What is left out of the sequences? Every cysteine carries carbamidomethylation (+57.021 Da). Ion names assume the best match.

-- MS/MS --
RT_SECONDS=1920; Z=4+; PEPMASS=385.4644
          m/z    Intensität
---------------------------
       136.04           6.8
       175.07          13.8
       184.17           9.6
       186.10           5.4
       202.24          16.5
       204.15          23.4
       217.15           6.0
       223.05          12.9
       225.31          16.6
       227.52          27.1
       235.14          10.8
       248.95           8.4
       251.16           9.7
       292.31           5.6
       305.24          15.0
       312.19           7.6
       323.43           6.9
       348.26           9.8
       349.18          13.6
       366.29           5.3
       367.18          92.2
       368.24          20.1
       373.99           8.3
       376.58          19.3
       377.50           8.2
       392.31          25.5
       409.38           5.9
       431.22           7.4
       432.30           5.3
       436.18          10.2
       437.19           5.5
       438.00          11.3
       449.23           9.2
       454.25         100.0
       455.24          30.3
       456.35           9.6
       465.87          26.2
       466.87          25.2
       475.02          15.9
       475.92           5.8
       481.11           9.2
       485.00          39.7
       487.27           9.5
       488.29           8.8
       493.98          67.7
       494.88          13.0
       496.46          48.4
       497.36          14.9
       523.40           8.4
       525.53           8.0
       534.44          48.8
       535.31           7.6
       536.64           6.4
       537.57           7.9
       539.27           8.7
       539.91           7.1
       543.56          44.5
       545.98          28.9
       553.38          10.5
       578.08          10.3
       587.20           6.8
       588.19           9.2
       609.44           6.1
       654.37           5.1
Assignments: 204.15 y2 +GK; 367.18 y3 +Y; 454.25 y4 +S; 553.38 y5 +V; 654.37 y6 +T; 496.46 y9^2+ +SHL; 545.98 y10^2+ +V; 235.14 b2 +PH; 348.26 b3 +L; 449.23 b4 +T; 225.31 b4^2+; 493.98 b9^2+; 543.56 b10^2+ +V; 186.10 y2-H2O; 349.18 y3-H2O; 217.15 b2-H2O; 431.22 b4-H2O; 485.00 b9-H2O^2+; 534.44 b10-H2O^2+; 136.04 immonium Y; 368.24 y3 isotope; 455.24 y4 isotope
Shortlist:
1) PHLTVSHLTVSYGK	confident, 99%
Modified residues: none | Chemical formula: C70H111N19O20 | Monoisotopic mass: 1537.8253 Da | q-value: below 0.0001 | Stretches of unproven order: P1-H2, S6-L8, G13-K14

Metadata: The sample analysed here came from Cutibacterium granulosum DSM 20700. Protease: trypsin. Which instrument and fragmentation? Orbitrap Fusion Lumos and CID. Fragments were measured at unit resolution, so match them within 0.5 m/z.